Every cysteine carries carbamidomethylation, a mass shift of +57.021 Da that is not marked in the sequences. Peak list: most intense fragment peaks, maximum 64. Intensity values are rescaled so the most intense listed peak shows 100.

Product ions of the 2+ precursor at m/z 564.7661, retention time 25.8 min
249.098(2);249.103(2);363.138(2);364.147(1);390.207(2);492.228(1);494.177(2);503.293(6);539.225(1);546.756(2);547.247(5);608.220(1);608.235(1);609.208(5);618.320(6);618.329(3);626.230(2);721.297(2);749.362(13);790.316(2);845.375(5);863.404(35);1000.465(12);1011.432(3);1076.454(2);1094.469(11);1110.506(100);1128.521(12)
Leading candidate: QHNMDLSQR
Match probability: 0.99
Modifications: none
Theoretical neutral mass: 1127.5142 Da
Matched intensity: 43%
Cleavages seen: 6 of 8
Stretches of unproven order: S7-R9
Peak labels: 390.207 y3; 503.293 y4; 618.320 y5; 749.362 y6; 863.404 y7; 1000.465 y8; 626.230 b5; 492.228 y8-17^2; 249.098 b2-17; 363.138 b3-17; 494.177 b4-17; 608.220 b5-18; 609.208 b5-17; 721.297 b6-18; 1128.521 precursor

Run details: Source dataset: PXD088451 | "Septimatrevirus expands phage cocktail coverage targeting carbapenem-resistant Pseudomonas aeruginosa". The proteins had been digested by trypsin. Mass spectrometer used: timsTOF HT.